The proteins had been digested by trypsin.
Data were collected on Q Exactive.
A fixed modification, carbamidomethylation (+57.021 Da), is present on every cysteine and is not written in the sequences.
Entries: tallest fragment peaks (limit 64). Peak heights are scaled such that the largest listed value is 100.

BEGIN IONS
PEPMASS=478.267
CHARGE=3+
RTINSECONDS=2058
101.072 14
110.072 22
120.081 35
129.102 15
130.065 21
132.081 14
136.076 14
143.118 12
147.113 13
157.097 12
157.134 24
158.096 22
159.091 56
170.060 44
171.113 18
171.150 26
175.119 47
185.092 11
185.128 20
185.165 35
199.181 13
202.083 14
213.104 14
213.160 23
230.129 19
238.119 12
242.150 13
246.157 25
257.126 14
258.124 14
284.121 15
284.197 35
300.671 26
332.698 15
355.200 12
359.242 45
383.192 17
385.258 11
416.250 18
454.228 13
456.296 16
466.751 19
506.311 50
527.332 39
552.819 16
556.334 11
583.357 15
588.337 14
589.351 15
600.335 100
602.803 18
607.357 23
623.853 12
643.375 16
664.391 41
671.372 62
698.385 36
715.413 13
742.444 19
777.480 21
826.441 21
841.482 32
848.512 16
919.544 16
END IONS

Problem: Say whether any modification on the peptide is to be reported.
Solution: No, nothing to report.

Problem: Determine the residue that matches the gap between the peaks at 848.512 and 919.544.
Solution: With a residue mass of 71.037, alanine (A) matches the gap of 71.032.

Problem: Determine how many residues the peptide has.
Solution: Its length is 14 residues.

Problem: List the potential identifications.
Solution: WAAGQAALHAAPLR
Match confidence: 99%
Other possibilities: none found

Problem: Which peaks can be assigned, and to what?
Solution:
| m/z | ion |
|---|---|
| 175.119 | y1 |
| 385.258 | y3 |
| 456.296 | y4 |
| 527.332 | y5 |
| 664.391 | y6 |
| 332.698 | y6++ |
| 777.480 | y7 |
| 848.512 | y8 |
| 919.544 | y9 |
| 552.819 | y11++ |
| 588.337 | y12++ |
| 623.853 | y13++ |
| 258.124 | b2 |
| 416.250 | y8-NH3++ |
| 230.129 | a2 |
| 257.126 | int. AGQ |
| 101.072 | immonium Q |
| 110.072 | immonium H |
| 159.091 | immonium W |

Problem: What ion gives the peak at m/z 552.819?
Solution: Peak m/z 552.819 -> y11++: the last 11 residues (GQAALHAAPLR), charge 2+.

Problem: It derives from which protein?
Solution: Stress-inducible protein putative adenine nucleotide-binding domain (FRAAL4747, Q0RGJ9), residues 163 to 176.

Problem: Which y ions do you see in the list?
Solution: y1, y3, y4, y5, y6, y7, y8, y9, y11, y12 and y13.

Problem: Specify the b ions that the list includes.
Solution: b2.